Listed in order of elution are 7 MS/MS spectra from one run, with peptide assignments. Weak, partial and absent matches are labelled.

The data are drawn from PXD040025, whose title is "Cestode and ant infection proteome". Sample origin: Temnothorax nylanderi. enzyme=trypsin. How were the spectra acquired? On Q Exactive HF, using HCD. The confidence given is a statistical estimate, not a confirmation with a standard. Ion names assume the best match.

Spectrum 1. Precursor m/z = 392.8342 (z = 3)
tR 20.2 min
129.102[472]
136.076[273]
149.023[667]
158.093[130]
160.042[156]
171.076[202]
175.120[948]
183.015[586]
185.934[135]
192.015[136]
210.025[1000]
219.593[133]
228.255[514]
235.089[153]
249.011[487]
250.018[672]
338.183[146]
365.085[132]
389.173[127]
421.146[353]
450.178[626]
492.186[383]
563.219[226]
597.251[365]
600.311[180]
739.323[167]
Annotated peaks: 158.093: a2, 175.120: y1, 219.593: b4++, 421.146: b4-NH3, 450.178: y3, 492.186: b5-NH3, 563.219: b6-NH3, 597.251: y4, 739.323: y6
Sequence: QGHDAAFC[+57.0215]DR, probable, 90%
Mods: carbamidomethylation on C8
Bonds covered: 4 of 9
Measured neutral mass: 1175.481 Da

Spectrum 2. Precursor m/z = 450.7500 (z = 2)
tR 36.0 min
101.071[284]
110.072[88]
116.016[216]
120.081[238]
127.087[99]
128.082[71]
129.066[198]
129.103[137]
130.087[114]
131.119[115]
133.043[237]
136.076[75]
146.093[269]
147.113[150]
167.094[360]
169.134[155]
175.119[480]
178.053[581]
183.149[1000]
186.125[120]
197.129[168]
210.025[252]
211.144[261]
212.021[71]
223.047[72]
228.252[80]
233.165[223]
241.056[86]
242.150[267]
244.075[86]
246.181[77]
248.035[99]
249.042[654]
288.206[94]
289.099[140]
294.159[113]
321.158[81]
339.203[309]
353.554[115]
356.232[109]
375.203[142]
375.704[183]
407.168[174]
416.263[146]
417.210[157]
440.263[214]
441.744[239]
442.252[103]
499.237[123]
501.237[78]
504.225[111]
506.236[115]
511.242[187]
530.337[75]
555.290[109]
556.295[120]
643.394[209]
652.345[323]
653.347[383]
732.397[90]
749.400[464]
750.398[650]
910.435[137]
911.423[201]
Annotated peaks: 101.071: a1, 175.119: y1, 288.206: y2, 416.263: y3, 441.744: parent-H2O++, 643.394: y5
Sequence: QENLQLR, possible, 60%
Measured neutral mass: 899.485 Da

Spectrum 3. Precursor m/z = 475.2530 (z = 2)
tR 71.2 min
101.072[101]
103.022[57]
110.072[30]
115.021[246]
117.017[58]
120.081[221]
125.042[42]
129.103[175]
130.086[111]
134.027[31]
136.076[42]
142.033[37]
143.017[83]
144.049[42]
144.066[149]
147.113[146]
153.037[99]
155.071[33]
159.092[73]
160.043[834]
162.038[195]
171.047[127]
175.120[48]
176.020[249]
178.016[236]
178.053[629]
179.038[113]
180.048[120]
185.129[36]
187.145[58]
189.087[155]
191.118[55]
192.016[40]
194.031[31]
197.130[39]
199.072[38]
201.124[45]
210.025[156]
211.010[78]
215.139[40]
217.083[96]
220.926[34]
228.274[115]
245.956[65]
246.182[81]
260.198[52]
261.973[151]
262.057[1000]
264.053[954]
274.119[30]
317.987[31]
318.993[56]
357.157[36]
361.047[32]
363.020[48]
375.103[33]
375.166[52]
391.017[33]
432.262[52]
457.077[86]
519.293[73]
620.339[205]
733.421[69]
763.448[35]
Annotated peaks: none made
Sequence: no reliable match
Measured neutral mass: 948.491 Da

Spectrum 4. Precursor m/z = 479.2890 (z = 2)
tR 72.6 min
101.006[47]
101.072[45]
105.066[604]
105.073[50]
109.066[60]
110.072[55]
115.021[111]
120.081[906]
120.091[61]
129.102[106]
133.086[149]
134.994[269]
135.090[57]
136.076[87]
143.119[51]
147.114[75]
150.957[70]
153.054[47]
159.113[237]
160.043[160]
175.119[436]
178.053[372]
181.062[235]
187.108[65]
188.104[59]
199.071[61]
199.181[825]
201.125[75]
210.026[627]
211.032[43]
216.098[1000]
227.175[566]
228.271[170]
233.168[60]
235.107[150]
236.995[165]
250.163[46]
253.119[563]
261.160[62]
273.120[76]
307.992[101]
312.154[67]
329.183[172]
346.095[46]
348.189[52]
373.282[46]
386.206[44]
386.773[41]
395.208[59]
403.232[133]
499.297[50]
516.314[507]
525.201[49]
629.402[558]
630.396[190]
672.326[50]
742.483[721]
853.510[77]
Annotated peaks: 101.072: imm Q, 175.119: y1, 188.104: a2, 199.071: b2-NH3, 216.098: b2, 273.120: y2-NH3, 312.154: b3-NH3, 329.183: b3, 386.206: y3-NH3, 403.232: y3, 516.314: y4, 629.402: y5, 742.483: y6, 853.510: y7-NH3
Sequence: SQLLILDR, probable, 85%
Mods: none
Bonds covered: 5 of 7
Measured neutral mass: 956.563 Da

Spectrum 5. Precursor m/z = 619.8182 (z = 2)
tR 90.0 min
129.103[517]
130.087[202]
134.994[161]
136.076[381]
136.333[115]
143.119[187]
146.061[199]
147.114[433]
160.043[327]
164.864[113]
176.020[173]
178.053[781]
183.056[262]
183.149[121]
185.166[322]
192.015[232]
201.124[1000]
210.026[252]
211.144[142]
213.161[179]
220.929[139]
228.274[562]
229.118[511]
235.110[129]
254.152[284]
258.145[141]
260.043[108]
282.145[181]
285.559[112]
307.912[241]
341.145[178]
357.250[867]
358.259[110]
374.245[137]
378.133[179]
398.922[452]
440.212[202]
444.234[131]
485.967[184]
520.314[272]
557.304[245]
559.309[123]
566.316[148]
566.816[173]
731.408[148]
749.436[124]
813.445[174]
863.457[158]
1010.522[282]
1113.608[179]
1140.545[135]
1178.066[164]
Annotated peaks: 129.103: y1-H2O, 130.087: y1-NH3, 136.076: imm Y, 147.114: y1, 201.124: a2, 229.118: b2, 357.250: y3, 378.133: FDD internal, 520.314: y4, 731.408: y6-NH3, 863.457: y7, 1010.522: y8
Sequence: VEFDDIYPLK, likely, 80%
Measured neutral mass: 1237.622 Da

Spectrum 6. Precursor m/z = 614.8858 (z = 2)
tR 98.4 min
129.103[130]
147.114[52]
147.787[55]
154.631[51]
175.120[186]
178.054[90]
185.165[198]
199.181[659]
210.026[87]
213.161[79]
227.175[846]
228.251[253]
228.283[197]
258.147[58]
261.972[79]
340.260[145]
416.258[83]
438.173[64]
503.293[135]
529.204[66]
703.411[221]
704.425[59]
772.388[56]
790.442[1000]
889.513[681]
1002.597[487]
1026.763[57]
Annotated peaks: 175.120: y1, 185.165: IV-CO internal, 199.181: a2, 213.161: IV internal, 227.175: b2, 258.147: LSG internal, 340.260: b3, 416.258: y4, 503.293: y5, 703.411: y7, 790.442: y8, 889.513: y9, 1002.597: y10
Sequence: LLIVSSLSGLAR, confident, 99%
Mods: none
Bonds covered: 7 of 11
Measured neutral mass: 1227.757 Da

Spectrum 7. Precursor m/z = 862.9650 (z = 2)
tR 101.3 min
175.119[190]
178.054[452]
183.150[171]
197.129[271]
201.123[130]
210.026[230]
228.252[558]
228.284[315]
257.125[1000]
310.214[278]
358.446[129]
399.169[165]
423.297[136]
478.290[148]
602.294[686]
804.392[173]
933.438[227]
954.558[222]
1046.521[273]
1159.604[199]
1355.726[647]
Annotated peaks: 197.129: PV internal, 257.125: b3, 310.214: LPV internal, 399.169: PWD internal, 423.297: LPVI internal, 602.294: y5, 804.392: y7, 933.438: y8, 1046.521: y9, 1159.604: y10, 1355.726: y12
Sequence: GAQLPVIIETTPWDGK, probable, 90%
Mods: none
Bonds covered: 7 of 15
Measured neutral mass: 1723.915 Da